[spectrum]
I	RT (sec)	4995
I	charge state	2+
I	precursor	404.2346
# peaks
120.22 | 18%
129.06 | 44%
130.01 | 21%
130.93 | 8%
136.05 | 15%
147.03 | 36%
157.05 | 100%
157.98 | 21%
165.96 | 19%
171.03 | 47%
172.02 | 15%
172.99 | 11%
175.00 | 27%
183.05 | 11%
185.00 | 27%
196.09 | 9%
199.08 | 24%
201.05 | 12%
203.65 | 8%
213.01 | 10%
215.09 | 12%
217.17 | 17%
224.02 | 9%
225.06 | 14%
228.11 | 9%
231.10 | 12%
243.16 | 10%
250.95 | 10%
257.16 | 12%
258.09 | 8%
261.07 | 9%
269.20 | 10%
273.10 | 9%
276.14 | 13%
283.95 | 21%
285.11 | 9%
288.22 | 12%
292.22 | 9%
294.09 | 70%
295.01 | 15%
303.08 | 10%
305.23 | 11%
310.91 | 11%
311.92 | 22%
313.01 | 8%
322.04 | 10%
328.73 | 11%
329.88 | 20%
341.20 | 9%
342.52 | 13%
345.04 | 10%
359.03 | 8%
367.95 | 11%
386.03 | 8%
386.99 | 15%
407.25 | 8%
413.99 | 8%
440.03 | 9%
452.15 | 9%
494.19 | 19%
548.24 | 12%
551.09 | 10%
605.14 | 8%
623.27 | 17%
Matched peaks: y1 +K (147.03), y2 +F (294.09), y3 +I (407.25), y4 +S (494.19), y5 +E (623.27), b2 +AL (185.00), y1-H2O (129.06), y5-H2O (605.14), a2 (157.05)
Best candidate: ALESIFK
Estimated probability: 98%
PTMs: none
Elemental formula: C38H62N8O11
Calculated mass: 806.4538 Da
Mass error: +1.0 ppm
Source protein: Dedicator of cytokinesis protein 1 (DOCK1, Q14185)
Protein's organism: Homo sapiens
Measured neutral mass: 806.455 Da

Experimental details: The sample was prepared from Homo sapiens. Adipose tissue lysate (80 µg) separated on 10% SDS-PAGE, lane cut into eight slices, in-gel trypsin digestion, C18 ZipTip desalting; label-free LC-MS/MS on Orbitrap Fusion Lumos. Sample conditions: run type: fraction series; material: subcutaneous adipose tissue; fraction: gel slice 1. The protease here was trypsin. The instrument used was Orbitrap Fusion Lumos. Fragment tolerance: 0.5 m/z.